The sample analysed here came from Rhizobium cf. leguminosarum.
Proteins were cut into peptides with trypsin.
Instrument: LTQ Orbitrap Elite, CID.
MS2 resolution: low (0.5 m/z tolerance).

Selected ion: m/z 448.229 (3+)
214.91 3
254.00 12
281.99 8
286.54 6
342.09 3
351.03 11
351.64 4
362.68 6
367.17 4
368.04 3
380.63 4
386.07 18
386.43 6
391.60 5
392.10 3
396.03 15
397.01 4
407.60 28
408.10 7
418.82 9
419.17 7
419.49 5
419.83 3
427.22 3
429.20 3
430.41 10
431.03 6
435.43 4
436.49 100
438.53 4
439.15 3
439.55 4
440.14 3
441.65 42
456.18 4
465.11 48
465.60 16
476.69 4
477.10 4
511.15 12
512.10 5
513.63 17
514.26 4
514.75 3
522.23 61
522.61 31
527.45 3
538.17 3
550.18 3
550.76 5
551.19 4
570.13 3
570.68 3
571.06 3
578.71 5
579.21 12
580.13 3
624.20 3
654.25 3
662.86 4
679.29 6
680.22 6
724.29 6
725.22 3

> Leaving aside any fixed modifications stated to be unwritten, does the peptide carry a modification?
Negative.

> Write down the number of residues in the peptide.
Number of residues: 11.

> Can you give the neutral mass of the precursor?
A neutral mass of 1341.665 Da follows from (m/z − 1.00728) × 3.

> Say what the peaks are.
y5²⁺ (351.03); y6²⁺ (407.60); y7²⁺ (465.11); y8²⁺ (522.23); y9²⁺ (579.21); b5-H2O (511.15); b7²⁺ or a4 (386.07); b5-H2O isotope (512.10)

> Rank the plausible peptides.
EGINDLELFHR [secure, 99%]

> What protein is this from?
Oxidoreductase (A4A59_08870, A0A154IPS9, Rhizobium leguminosarum), residues 218 to 228; the same sequence is also encoded elsewhere (other genes: 19).

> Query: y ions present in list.
y5, y6, y7, y8 and y9.